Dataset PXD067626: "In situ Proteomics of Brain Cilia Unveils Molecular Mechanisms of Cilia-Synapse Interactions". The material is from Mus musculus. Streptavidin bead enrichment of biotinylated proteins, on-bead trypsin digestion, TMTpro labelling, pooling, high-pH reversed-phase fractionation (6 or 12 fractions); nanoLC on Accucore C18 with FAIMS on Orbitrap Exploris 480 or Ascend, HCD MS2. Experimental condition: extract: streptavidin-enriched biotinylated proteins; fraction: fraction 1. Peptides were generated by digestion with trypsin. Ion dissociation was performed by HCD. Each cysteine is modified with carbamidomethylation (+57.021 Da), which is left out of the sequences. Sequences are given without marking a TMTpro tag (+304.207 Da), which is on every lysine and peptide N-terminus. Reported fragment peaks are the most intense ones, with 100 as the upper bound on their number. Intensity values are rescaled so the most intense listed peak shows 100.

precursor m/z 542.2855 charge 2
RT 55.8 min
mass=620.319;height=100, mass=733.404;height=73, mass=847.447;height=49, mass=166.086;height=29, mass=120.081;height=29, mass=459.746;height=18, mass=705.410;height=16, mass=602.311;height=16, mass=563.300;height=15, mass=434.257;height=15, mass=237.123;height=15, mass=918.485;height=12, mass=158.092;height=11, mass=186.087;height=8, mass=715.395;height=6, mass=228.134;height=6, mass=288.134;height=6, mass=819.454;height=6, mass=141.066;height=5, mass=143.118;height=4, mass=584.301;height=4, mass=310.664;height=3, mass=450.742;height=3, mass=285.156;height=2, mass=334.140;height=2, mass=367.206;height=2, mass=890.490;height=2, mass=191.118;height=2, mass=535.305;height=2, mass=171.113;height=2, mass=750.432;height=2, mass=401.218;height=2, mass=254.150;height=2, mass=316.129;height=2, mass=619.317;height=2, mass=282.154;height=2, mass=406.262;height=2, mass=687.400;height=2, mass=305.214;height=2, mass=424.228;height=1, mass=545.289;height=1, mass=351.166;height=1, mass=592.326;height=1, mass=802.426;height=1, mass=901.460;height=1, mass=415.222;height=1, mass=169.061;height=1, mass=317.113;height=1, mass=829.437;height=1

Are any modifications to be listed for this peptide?
No modification to report.

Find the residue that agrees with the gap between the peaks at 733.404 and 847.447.
A difference of 114.043 is observed; it matches asparagine (N), residue mass 114.043.

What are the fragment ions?
166.09 y1; 237.12 y2; 351.17 y3; 434.26 b1; 563.30 b2; 620.32 b3; 733.40 b4; 847.45 b5; 918.49 b6; 334.14 y3-NH3; 545.29 b2-H2O; 602.31 b3-H2O; 715.40 b4-H2O; 829.44 b5-H2O; 901.46 b6-NH3; 406.26 a1; 535.31 a2; 592.33 a3; 705.41 a4; 819.45 a5; 890.49 a6; 143.12 internal GL-CO; 158.09 internal NA-CO; 171.11 internal GL; 186.09 internal NA; 228.13 internal LN; 285.16 internal GLN; 120.08 immonium F; 305.21 intact tag

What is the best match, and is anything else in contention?
EEGLNAF
Match probability: 99%

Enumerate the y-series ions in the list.
y1, y2 and y3.

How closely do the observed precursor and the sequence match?
Using the theoretical m/z of 542.2857, one obtains an error of -0.4 ppm.